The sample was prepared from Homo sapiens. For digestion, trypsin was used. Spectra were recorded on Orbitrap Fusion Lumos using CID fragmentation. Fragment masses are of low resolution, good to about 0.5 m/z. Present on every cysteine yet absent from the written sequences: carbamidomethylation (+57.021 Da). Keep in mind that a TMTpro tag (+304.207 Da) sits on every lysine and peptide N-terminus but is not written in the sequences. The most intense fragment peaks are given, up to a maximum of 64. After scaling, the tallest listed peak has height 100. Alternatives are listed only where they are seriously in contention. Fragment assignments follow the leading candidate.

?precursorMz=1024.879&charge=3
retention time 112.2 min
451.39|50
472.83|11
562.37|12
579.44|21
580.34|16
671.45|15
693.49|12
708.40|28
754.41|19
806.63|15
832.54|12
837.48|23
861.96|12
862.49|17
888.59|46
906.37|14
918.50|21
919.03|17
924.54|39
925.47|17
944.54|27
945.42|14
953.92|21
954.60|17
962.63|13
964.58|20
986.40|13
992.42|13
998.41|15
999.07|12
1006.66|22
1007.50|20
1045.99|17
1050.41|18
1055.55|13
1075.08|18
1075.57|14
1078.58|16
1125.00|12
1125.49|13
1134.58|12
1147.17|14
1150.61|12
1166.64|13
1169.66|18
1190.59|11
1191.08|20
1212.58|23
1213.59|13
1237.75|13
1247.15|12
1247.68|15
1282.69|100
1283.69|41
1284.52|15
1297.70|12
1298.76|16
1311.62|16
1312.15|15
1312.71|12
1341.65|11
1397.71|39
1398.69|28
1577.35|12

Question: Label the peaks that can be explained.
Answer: y1 = 451.39, y2 = 579.44, y3 = 708.40, y4 = 837.48, y5 = 924.54, y7 = 1166.64, y8 = 1237.75, b6 = 1006.66, b7 = 1169.66, b8 = 1282.69, b9 = 1397.71, b12^2 = 861.96, b13^2 = 918.50, b16^2 = 1075.08, b19^2 = 1247.68, y2-17 = 562.37, b20^2 or y20-18^2 = 1311.62, y5 M+1 = 925.47, b8 M+1 = 1283.69, b9 M+1 = 1398.69

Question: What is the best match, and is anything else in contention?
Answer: QILSEMYIDPDLLAELSEEQK
How sure: 0.99

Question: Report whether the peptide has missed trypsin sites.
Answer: It has none.

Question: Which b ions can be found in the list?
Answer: b6, b7, b8, b9, b12, b13, b16 and b19.